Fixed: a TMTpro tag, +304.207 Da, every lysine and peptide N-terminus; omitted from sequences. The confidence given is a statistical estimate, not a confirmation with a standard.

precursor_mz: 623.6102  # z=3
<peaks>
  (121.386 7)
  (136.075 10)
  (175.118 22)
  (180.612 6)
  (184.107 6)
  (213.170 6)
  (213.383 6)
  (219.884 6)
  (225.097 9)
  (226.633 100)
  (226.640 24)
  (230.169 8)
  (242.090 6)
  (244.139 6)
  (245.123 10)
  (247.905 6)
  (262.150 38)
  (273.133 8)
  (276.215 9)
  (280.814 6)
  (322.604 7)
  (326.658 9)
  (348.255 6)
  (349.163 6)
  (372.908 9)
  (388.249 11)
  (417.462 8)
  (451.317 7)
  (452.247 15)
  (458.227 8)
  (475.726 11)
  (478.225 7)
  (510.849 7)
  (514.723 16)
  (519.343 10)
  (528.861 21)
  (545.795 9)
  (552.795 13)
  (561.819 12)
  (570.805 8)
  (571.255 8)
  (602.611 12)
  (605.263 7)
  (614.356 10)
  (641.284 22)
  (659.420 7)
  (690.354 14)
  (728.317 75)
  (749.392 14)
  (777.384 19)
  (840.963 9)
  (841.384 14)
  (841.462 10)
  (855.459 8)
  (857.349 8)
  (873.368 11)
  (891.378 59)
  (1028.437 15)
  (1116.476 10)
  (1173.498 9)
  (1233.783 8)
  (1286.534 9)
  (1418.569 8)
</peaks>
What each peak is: 728.317 (y6+) | 891.378 (y7+) | 262.150 (y2+) | 175.118 (y1+) | 641.284 (y5+) | 777.384 (b5-CH4SO+) | 514.723 (y8++) | 452.247 (b1+) | 1028.437 (y8+) | 690.354 (b4-CH4SO+) | 841.384 (b5+) | 873.368 (y7-H2O+) | 136.075 (imm. Y) | 245.123 (y2-NH3+) | 1286.534 (y11+) | 571.255 (b7++) | 478.225 (y4+) | 244.139 (y2-H2O+)
Best match: M(+15.99)MNGSHYSYSESR
Match probability: 98%
Other candidates: none
Mods: oxidation on M1; Chemical formula: C71[13C]7H118N20[15N]2O27S2; Explained intensity: 43%; Bonds covered: 9 of 12; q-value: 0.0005; Protein's organism: Mus musculus; Neutral mass: 1867.809 Da; Order not fixed by the main ion series: N3-S5, S10-E11

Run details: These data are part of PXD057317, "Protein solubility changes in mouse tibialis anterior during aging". The sample was sourced from Mus musculus. Recorded for this sample: material: tibialis anterior muscle; fraction: 54. The digestion used trypsin. Mass spectrometer: Orbitrap Exploris 480. Fragmentation method: HCD.